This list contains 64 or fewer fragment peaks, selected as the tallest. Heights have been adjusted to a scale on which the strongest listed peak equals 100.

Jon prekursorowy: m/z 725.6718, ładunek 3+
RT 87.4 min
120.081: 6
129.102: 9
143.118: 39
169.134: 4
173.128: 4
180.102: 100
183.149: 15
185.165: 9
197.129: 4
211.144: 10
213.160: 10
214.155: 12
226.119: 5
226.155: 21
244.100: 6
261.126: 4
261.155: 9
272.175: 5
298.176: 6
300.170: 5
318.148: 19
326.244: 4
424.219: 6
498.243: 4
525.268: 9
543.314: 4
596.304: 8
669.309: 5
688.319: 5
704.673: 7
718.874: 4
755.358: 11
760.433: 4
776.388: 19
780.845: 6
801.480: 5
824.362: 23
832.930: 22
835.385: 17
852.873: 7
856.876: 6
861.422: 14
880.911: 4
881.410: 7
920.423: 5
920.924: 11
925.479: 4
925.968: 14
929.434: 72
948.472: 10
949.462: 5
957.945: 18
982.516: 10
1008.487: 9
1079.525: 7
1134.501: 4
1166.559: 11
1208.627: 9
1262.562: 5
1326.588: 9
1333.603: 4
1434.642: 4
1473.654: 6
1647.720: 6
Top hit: (+57.02)-LM(+15.99)PLSSFC(+57.02)SAFHQATYNK
Estimated probability: 80%
Fragment annotation: 929.43 is y16++, 143.12 is a1+, 824.36 is y14++, 318.15 is b2+, 183.15 is int(PL-CO), 861.42 is y7+, 920.92 is y16-NH3++, 1166.56 is y10+, 211.14 is int(PL), 525.27 is y4+, 129.10 is y1-H2O+, 261.16 is y2+, 1008.49 is y8+, 1326.59 is y11+, 596.30 is y5+, 881.41 is y15++ iso1, 1079.53 is y9+, 424.22 is y3+, 780.85 is y13++, 298.18 is int(PLS), 1473.65 is y12+, 120.08 is Imm-F, 1647.72 is y14+, 920.42 is y16-H2O++, 880.91 is y15++

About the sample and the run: The biological source of the sample is Homo sapiens. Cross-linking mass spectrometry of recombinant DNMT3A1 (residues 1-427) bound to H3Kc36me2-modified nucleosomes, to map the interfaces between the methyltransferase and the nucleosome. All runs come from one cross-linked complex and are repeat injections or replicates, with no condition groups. Protease used: trypsin. MS instrument: Orbitrap Fusion Lumos.